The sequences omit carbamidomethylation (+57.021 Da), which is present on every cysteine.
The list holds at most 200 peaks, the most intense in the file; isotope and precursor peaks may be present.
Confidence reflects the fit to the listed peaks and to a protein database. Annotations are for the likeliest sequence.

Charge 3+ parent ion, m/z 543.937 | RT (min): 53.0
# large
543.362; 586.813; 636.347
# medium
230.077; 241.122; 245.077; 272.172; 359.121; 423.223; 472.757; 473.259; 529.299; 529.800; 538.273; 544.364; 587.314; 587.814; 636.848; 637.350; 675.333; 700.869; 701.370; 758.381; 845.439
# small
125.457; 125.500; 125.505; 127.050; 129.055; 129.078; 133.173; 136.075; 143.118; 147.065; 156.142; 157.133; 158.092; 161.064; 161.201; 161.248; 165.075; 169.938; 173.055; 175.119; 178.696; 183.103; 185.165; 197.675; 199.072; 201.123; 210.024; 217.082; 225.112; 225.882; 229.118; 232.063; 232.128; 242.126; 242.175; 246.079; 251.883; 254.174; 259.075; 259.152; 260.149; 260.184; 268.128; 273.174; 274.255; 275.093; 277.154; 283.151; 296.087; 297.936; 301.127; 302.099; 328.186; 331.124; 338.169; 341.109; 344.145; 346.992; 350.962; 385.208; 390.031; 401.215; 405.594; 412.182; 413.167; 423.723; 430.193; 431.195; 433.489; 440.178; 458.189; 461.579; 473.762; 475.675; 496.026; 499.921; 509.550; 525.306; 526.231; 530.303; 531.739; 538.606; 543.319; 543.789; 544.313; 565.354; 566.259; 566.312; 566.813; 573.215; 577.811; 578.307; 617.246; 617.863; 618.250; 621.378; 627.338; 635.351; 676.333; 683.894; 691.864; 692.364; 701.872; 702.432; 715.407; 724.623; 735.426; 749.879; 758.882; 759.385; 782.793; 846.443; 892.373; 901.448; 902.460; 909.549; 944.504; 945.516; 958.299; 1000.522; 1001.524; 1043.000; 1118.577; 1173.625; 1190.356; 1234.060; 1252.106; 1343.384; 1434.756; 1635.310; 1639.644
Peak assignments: 175.12 y1 +R, 272.17 y2 +P, 401.22 y3 +E, 538.27 y4 +H, 675.33 y5 +H, 338.17 y5^2, 845.44 y7 +GL, 423.22 y7^2, 944.50 y8 +V, 472.76 y8^2, 529.30 y9^2 +L, 586.81 y10^2 +D, 636.35 y11^2 +V, 700.87 y12^2 +E, 758.38 y13^2 +D, 230.08 b3 +GGD, 359.12 b4 +E, 458.19 b5 +V, 573.22 b6 +D, 158.09 y1-17, 577.81 y10-18^2, 627.34 y11-18^2, 691.86 y12-18^2, 341.11 b4-18, 440.18 b5-18, 331.12 a4, 430.19 a5, 173.06 int. GD, 201.12 int. EV-28, 217.08 int. DE-28, 229.12 int. EV, 245.08 int. DE, 302.10 int. GDE, 328.19 int. VDL, 344.15 int. DEV, 385.21 int. DLVG, 246.08 int. DE M+1, 273.17 y2 M+1, 423.72 y7^2 M+1, 431.20 a5 M+1, 473.26 y8^2 M+1, 473.76 y8^2 M+2, 529.80 y9^2 M+1, 530.30 y9^2 M+2, 587.31 y10^2 M+1, 587.81 y10^2 M+2, 636.85 y11^2 M+1, 637.35 y11^2 M+2, 676.33 y5 M+1, 692.36 y12-18^2 M+1, 701.37 y12^2 M+1, 701.87 y12^2 M+2, 758.88 y13^2 M+1, 759.39 y13^2 M+2, 846.44 y7 M+1
Assignment: GGDEVDLVGLHHEPR, probability 0.99
Mods: none
Monoisotopic mass: 1628.7907 Da
Bonds covered: 12 of 14
Species: Dehalococcoides mccartyi
Observed mass: 1628.789 Da
Stretches of unproven order: G9-L10

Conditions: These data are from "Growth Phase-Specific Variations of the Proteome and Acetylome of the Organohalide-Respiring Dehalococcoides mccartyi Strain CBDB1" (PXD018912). The sample was sourced from Dehalococcoides mccartyi CBDB1. Sample conditions: strain: CBDB1; material: cells; medium: carbonate-buffered synthetic medium with acetate, hydrogen and 1,2,3-trichlorobenzene. Protease: trypsin.